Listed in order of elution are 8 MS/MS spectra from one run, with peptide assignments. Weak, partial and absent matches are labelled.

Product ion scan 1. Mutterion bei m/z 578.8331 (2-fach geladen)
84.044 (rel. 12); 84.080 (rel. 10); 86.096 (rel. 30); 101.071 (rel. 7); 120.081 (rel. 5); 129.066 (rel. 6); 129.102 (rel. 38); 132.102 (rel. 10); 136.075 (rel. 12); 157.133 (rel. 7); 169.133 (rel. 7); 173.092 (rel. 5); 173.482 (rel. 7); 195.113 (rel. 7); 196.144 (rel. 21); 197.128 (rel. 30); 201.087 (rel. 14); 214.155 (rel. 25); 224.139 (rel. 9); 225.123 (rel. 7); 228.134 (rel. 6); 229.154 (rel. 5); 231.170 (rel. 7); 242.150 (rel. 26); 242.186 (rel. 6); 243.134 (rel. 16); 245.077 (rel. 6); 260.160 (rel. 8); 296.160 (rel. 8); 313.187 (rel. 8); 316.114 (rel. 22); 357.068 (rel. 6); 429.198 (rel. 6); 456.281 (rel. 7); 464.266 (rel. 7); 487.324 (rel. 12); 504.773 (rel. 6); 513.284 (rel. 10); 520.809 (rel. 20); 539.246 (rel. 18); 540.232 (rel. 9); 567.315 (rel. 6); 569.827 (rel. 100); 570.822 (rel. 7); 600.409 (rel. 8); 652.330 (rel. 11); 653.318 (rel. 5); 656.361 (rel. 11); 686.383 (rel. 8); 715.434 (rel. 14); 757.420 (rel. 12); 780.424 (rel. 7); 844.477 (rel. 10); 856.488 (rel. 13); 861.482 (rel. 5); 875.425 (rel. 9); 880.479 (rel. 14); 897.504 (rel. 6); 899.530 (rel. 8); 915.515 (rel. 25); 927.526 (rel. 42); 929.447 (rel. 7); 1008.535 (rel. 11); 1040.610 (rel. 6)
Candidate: QLAEDLKVQL [0.99]
Formula: C51H89N13O17 | Intensity explained: 62% | Backbone bonds with an ion: 7 of 9 | Source protein: E3 ubiquitin-protein ligase BRE1B (RNF40, O75150) | Protein's organism: Homo sapiens | Observed mass: 1155.652 Da
Explained peaks: 84.04 imm. E-H2O, 84.08 imm. K-NH3, 86.10 imm. L/I, 101.07 a1+, 132.10 y1+, 173.09 int AE-CO, 201.09 int AE, 214.16 a2+, 224.14 b2-H2O+, 225.12 b2-NH3+, 228.13 int VQ, 242.15 b2+, 242.19 int LK, 243.13 y2-NH3+, 245.08 int ED, 260.16 y2+, 296.16 b3-NH3+, 313.19 b3+, 316.11 int AED, 429.20 int LAED, 456.28 int DLKV, 487.32 y4+, 504.77 b9-NH3++, 513.28 b9++, 539.25 b5-H2O+, 540.23 b5-NH3+, 569.83 prec-H2O++, 600.41 y5+, 652.33 b6-H2O+, 653.32 b6-NH3+, 715.43 y6+, 780.42 b7-H2O+, 844.48 y7+, 880.48 b8-NH3+, 897.50 b8+, 915.52 y8+, 1008.54 b9-NH3+
Looks chimeric with: TLIRSDAVALV (2+, m/z 579.35): 231.17 y2+, 686.38 b6+, 757.42 b7+, 856.49 b8+, 927.53 b9+, 1040.61 b10+

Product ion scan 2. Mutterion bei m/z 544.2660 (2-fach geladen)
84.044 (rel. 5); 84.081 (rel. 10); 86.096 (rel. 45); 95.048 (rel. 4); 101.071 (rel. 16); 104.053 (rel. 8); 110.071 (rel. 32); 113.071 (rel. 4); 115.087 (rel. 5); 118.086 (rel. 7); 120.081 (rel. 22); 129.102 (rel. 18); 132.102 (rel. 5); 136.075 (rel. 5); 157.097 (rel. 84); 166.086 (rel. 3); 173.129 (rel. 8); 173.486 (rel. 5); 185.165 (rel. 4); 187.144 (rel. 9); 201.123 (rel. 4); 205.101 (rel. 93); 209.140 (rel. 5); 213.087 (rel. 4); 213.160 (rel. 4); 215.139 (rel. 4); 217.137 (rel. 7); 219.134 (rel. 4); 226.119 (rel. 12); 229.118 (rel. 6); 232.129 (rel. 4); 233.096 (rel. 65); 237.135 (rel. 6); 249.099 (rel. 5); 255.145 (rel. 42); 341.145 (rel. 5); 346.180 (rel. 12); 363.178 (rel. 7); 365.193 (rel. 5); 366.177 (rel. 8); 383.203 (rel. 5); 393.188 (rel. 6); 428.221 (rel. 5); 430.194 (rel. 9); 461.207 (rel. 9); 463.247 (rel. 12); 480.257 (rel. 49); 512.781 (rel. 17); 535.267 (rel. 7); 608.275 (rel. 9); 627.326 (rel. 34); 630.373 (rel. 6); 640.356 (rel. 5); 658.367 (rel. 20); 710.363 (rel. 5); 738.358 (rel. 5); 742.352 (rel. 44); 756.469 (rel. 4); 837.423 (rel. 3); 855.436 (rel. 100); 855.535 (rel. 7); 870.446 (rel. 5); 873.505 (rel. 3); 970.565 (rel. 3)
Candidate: TMLDFPQHV [0.99]
Formula: C49H74N12O14S | Intensity explained: 67% | Backbone bonds with an ion: 7 of 8 | Source protein: Neurolysin, mitochondrial (NLN, Q9BYT8) | Protein's organism: Homo sapiens | Observed mass: 1086.517 Da
Explained peaks: 84.04 imm. Q-NH3, 86.10 imm. L/I, 101.07 imm. Q, 104.05 imm. M, 110.07 imm. H, 118.09 y1+, 120.08 imm. F, 201.12 int LD-CO, 205.10 a2+, 226.12 int PQ, 229.12 int LD, 233.10 b2+, 237.14 y2-H2O+, 255.15 y2+, 346.18 b3+, 363.18 int PQH, 365.19 y3-H2O+, 366.18 y3-NH3+, 383.20 y3+, 428.22 y7++, 461.21 b4+, 480.26 y4+, 608.28 b5+, 627.33 y5+, 742.35 y6+, 837.42 y7-H2O+, 855.44 y7+

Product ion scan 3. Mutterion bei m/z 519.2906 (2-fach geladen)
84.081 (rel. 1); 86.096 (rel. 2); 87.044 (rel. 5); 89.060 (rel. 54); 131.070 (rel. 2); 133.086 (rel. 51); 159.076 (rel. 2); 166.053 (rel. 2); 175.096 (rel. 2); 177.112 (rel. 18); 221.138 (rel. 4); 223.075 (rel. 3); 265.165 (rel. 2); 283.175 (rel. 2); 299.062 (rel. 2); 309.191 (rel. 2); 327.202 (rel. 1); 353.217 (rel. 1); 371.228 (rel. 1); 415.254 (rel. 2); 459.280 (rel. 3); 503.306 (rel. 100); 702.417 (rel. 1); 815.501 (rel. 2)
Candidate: KLAEFIIGM[Oxidation] [0.65]
Observed mass: 1036.567 Da
Explained peaks: 84.08 imm. K-NH3, 86.10 imm. L/I, 159.08 y2-CH4SO+, 166.05 y1+, 223.08 y2+, 702.42 b6+, 815.50 b7+

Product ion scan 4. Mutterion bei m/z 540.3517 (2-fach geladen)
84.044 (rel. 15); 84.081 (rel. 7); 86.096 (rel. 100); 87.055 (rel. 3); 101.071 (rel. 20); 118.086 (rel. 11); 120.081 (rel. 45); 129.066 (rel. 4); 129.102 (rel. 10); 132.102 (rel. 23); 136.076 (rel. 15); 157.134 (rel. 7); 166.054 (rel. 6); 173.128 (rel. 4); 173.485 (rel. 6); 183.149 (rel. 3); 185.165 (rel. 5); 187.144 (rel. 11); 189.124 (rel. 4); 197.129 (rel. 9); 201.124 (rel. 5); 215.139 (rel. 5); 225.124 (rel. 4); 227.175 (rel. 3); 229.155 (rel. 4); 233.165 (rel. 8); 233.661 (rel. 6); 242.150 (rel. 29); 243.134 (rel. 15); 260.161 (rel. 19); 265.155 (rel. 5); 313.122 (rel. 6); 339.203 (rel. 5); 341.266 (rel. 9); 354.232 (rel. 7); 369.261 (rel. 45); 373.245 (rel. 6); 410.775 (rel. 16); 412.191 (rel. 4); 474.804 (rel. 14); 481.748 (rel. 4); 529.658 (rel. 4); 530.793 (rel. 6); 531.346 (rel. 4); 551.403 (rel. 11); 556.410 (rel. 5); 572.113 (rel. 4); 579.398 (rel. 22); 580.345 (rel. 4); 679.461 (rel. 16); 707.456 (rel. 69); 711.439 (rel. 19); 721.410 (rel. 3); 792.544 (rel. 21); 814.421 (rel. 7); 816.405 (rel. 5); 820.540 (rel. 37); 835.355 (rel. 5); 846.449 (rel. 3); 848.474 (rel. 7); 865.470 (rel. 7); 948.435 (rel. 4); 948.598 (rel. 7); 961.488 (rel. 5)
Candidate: RLVPLQIQL [0.99]
Formula: C50H90N14O12 | Intensity explained: 68% | Backbone bonds with an ion: 6 of 8 | Source protein: Isochorismatase domain-containing protein 1 (ISOC1, Q96CN7) | Protein's organism: Homo sapiens | Observed mass: 1078.689 Da
Explained peaks: 84.04 imm. Q-NH3, 86.10 imm. L/I, 101.07 imm. Q, 132.10 y1+, 197.13 int VP, 233.66 b4++, 242.15 y2-H2O+, 243.13 y2-NH3+, 260.16 y2+, 339.20 int PLQ, 341.27 a3+, 354.23 b6++, 369.26 b3+, 373.25 y3+, 410.78 b7++, 474.80 b8++, 531.35 prec-H2O++, 551.40 a5+, 579.40 b5+, 580.35 int PLQIQ, 679.46 a6+, 707.46 b6+, 711.44 y6+, 792.54 a7+, 820.54 b7+, 948.60 b8+

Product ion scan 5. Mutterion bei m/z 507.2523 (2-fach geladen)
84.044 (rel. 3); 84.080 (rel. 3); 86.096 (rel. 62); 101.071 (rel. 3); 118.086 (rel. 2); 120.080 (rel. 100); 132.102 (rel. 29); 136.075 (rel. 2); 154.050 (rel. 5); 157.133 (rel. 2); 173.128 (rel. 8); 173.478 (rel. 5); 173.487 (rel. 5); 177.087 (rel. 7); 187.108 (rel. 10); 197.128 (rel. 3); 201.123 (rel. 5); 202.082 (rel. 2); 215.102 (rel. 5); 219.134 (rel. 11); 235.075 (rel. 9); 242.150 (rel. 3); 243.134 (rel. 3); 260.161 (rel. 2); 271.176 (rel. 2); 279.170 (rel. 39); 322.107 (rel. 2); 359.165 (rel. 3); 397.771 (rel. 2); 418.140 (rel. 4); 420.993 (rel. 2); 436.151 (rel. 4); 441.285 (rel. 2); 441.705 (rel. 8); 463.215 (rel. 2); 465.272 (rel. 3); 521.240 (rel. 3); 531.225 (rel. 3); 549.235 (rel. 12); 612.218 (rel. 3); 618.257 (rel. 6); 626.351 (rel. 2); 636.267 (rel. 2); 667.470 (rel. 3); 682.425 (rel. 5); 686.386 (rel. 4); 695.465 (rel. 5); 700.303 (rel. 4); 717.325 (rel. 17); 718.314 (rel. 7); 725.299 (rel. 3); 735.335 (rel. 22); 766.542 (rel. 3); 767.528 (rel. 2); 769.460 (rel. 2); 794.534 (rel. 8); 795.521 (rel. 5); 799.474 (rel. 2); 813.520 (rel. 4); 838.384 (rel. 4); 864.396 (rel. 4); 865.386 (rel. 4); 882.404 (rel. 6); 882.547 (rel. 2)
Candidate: SM[Oxidation]SNISVFL [0.99]
Formula: C44H72N10O15S | Intensity explained: 72% | Backbone bonds with an ion: 7 of 8 | Source protein: Meckelin (TMEM67, Q5HYA8) | Protein's organism: Homo sapiens | Observed mass: 1012.490 Da
Explained peaks: 86.10 imm. L/I, 120.08 imm. F, 132.10 y1+, 173.13 int IS-CO, 187.11 int SV, 201.12 int IS, 202.08 int SN, 235.08 b2+, 279.17 y2+, 322.11 b3+, 418.14 b4-H2O+, 436.15 b4+, 465.27 y4+, 521.24 a5+, 531.23 b5-H2O+, 549.24 b5+, 618.26 b6-H2O+, 636.27 b6+, 717.33 b7-H2O+, 718.31 b7-NH3+, 735.34 b7+, 864.40 b8-H2O+, 865.39 b8-NH3+, 882.40 b8+

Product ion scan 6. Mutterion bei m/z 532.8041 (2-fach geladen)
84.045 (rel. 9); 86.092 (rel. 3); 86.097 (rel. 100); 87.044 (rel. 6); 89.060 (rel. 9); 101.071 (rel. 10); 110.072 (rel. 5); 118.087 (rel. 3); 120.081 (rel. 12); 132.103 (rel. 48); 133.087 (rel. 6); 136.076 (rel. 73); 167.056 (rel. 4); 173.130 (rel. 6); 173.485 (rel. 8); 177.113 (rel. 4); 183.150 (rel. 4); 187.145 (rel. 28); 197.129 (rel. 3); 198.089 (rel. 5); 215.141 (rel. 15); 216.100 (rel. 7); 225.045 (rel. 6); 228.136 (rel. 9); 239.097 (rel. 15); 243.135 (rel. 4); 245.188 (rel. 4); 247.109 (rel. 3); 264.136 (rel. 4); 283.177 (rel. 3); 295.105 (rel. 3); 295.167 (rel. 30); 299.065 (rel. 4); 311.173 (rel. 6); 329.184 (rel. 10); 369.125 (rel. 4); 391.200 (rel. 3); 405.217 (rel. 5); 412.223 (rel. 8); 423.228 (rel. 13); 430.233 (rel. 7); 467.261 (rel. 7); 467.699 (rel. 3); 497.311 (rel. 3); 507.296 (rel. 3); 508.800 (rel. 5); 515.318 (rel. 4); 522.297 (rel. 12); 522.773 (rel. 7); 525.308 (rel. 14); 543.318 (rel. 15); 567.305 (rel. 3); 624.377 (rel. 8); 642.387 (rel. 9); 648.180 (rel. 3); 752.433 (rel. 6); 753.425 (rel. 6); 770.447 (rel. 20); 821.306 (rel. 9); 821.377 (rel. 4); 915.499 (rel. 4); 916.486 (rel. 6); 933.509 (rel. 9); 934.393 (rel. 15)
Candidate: TLNTIVQYL [0.99]
Formula: C49H81N11O15 | Intensity explained: 73% | Backbone bonds with an ion: 7 of 8 | Source protein: Transmembrane protein 209 (TMEM209, Q96SK2) | Protein's organism: Homo sapiens | Observed mass: 1063.594 Da
Explained peaks: 84.05 imm. Q-NH3, 86.10 imm. L/I, 101.07 imm. Q, 132.10 y1+, 136.08 imm. Y, 187.15 a2+, 197.13 b2-H2O+, 198.09 int NT-H2O, 215.14 b2+, 216.10 int NT, 228.14 int LN, 295.17 y2+, 311.17 b3-H2O+, 329.18 b3+, 391.20 int VQY, 405.22 y3-H2O+, 412.22 b4-H2O+, 423.23 y3+, 430.23 b4+, 522.30 y4+, 525.31 b5-H2O+, 543.32 b5+, 624.38 b6-H2O+, 642.39 b6+, 752.43 b7-H2O+, 753.43 b7-NH3+, 770.45 b7+, 915.50 b8-H2O+, 916.49 b8-NH3+, 933.51 b8+

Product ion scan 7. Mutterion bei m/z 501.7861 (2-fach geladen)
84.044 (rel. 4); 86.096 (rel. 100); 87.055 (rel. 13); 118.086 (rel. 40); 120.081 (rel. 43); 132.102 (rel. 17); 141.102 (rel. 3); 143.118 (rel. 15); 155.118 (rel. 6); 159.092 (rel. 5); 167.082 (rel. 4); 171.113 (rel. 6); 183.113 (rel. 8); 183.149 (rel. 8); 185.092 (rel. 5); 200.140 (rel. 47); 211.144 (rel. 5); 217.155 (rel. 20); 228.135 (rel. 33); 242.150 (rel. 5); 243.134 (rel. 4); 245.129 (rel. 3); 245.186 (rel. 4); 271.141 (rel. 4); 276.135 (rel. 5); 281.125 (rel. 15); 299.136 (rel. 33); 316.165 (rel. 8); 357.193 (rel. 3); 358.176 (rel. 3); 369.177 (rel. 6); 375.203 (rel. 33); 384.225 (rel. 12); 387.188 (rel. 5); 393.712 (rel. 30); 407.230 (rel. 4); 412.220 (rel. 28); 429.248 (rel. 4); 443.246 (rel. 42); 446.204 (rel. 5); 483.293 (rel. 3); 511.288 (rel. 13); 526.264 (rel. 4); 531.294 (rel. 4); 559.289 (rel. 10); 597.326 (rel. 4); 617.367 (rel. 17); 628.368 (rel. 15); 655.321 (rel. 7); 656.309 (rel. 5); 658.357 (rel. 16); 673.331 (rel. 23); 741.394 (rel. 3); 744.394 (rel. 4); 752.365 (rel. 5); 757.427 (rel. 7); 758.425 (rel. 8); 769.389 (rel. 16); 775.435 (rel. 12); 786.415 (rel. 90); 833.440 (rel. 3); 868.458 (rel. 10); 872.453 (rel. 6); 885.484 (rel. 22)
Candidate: NLFPSNLVV [0.99]
Formula: C47H75N11O13 | Intensity explained: 71% | Backbone bonds with an ion: 6 of 8 | Source protein: Neutral amino acid transporter A (SLC1A4, P43007) | Protein's organism: Homo sapiens | Observed mass: 1001.558 Da
Explained peaks: 86.10 imm. L/I, 87.06 a1+, 118.09 y1+, 120.08 imm. F, 167.08 int PS-H2O, 185.09 int PS, 200.14 a2+, 217.16 y2+, 228.14 b2+, 245.13 int FP, 281.13 int PSN-H2O, 299.14 int PSN, 357.19 b3-H2O+, 358.18 b3-NH3+, 375.20 b3+, 412.22 int PSNL, 446.20 int FPSN, 511.29 int PSNLV, 531.29 a5+, 559.29 b5+, 628.37 y6+, 655.32 b6-H2O+, 656.31 b6-NH3+, 673.33 b6+, 757.43 y7-H2O+, 758.43 a7+, 769.39 b7-NH3+, 775.44 y7+, 786.42 b7+, 868.46 b8-NH3+, 885.48 b8+
Looks chimeric with: GLSEPIFQL (2+, m/z 502.28): 132.10 y1+, 171.11 b2+, 387.19 b4+, 407.23 y3+, 597.33 b6+, 617.37 y5+, 744.39 b7+, 833.44 y7+, 872.45 b8+

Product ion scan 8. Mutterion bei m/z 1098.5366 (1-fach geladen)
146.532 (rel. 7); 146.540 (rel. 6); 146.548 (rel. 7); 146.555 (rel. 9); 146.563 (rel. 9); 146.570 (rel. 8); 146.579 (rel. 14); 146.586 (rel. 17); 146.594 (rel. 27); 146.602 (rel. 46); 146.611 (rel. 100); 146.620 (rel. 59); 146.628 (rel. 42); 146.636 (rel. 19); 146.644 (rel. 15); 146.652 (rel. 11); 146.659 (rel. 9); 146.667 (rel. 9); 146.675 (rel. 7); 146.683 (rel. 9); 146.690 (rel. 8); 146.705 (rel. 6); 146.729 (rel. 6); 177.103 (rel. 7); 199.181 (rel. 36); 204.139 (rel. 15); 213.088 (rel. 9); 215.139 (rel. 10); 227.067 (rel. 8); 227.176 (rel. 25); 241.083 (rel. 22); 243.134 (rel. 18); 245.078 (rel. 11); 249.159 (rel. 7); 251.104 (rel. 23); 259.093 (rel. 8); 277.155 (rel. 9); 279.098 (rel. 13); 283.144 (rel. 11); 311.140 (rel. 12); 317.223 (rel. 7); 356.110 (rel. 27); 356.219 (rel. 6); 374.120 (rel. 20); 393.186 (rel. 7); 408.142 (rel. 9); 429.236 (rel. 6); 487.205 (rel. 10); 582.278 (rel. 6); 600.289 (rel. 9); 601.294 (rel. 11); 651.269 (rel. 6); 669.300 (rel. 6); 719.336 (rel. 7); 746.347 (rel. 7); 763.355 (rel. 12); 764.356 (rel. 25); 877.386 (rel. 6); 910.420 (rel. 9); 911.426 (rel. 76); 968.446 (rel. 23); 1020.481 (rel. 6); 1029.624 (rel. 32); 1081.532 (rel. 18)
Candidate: LLEEDYFGL [0.90]
Formula: C52H75N9O17 | Intensity explained: 10% | Backbone bonds with an ion: 5 of 8 | Source protein: Protein 4.1 (EPB41, P11171) | Protein's organism: Homo sapiens | Observed mass: 1097.529 Da
Explained peaks: 199.18 a2+, 227.18 b2+, 356.22 b3+, 582.28 b5-H2O+, 600.29 b5+, 763.36 b6+, 910.42 b7+

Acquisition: The origin of the sample is Homo sapiens. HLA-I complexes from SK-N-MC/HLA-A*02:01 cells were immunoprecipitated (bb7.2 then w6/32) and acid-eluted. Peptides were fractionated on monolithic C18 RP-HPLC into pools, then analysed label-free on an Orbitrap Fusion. Sample conditions: run type: fraction series; strain: SK-N-MC expressing HLA-A*02:01; material: cells; health: Ewing sarcoma; treatment: interferon gamma; dose: 100 IU/mL; time: 24 h; extract: HLA class I peptides (bb7.2 immunoprecipitation); fraction: 2. Was there a digestion step? No, the peptides were measured without protease treatment. Setup: Orbitrap Fusion, HCD.